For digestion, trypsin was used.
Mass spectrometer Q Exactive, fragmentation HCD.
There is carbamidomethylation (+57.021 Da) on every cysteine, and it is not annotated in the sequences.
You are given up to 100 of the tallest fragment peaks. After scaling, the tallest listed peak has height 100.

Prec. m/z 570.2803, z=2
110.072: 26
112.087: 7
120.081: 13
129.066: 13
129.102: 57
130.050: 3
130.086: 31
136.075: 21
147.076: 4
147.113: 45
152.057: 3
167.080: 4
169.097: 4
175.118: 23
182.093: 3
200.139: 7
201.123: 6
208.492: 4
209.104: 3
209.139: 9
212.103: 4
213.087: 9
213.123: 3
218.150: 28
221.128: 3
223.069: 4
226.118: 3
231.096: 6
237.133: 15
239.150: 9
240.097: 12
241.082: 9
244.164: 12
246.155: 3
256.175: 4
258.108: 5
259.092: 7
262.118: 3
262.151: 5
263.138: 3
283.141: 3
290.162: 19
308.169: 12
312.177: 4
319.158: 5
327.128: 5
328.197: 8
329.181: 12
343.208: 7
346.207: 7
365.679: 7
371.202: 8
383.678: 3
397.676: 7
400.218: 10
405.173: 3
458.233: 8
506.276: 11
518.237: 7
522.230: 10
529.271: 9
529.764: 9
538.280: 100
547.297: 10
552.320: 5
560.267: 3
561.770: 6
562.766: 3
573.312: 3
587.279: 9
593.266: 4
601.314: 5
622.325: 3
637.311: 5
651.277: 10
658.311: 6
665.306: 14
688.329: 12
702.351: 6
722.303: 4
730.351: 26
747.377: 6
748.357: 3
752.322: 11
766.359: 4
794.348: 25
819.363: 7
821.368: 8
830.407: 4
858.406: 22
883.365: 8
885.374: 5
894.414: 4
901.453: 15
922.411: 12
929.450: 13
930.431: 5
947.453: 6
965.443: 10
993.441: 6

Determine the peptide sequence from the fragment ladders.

With m/z 570.2803 and charge 2+, the precursor has a neutral mass of 1138.546 Da.

y series (read from the C-terminus; start 19.018, water plus a proton):
y1 147.113: +128.095 = K
y2 218.150: +71.037 = A
y3 346.207: +128.057 = Q
y5 622.325: +276.118 = a gap that could be E + F
Taking the last y ion from MH+ leaves 517.23 = an unassigned stretch

Series: b; read from: N-terminus; start: a proton (1.007):
b2 256.175: +255.168 = a gap that could be R + V
b3 371.202: +115.027 = D
b4 518.237: +147.035 = M(+15.99)
b5 665.306: +147.069 = F
b6 794.348: +129.042 = E
b7 922.411: +128.063 = Q
b8 993.441: +71.030 = A
Whole peptide (MH+, less water) minus the last b ion: 128.10 = K

Together the steps give [gap 255.168]DM(+15.99)FEQAK, with each open stretch written as its mass.

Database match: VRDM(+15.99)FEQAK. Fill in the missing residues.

- VR: calculated 255.170, observed 255.168
Its calculated mass is 1138.544 Da, and the precursor gives 1138.546.

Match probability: 99%
Ions assigned: 112.087 [Imm-R-NH3], 120.081 [Imm-F], 129.102 [y1-H2O], 130.086 [y1-NH3], 147.113 [y1], 200.139 [y2-H2O], 201.123 [y2-NH3], 218.150 [y2], 239.150 [b2-NH3], 256.175 [b2], 328.197 [y3-H2O], 329.181 [y3-NH3], 343.208 [a3], 346.207 [y3], 371.202 [b3], 397.676 [b6++], 405.173 [int FEQ], 518.237 [b4], 538.280 [precursor-CH4SO++], 561.770 [precursor-NH3++], 622.325 [y5], 637.311 [a5], 665.306 [b5], 730.351 [b6-CH4SO], 752.322 [y6-NH3], 794.348 [b6], 858.406 [b7-CH4SO], 894.414 [a7], 922.411 [b7], 929.450 [b8-CH4SO], 965.443 [a8], 993.441 [b8]